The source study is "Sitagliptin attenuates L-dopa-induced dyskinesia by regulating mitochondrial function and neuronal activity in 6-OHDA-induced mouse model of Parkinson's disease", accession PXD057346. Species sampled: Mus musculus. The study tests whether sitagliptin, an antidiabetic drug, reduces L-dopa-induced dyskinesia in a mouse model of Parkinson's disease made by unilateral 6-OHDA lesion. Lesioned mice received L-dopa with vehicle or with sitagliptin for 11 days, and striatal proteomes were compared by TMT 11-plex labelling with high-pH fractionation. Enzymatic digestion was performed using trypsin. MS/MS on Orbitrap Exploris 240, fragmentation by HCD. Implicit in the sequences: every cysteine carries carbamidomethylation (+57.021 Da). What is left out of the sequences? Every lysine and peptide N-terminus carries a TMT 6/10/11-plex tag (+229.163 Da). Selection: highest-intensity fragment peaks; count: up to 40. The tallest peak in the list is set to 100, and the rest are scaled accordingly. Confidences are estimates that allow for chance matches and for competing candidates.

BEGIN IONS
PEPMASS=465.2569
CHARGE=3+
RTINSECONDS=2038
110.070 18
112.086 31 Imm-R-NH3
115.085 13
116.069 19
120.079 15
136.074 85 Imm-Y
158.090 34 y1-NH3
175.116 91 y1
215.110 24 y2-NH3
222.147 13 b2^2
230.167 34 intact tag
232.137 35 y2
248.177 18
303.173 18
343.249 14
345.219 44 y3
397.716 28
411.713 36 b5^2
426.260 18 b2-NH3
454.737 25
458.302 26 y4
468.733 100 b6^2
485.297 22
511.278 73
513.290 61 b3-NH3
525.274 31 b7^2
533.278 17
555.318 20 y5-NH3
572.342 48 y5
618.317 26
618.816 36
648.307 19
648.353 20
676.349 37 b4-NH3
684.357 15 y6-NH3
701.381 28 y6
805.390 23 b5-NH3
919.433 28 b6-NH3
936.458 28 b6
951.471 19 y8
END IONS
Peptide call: GRSYENLLGR - 99%
Monoisotopic mass: 1392.7677 Da
Mass error: -13.5 ppm
Cleavages seen: 7 of 9
Protein match: Apical junction component 1 homolog (Ajm1, A2AJA9)
Protein's organism: Mus musculus
Measured neutral mass: 1392.749 Da
Stretches of unproven order: G1-R2, S3-Y4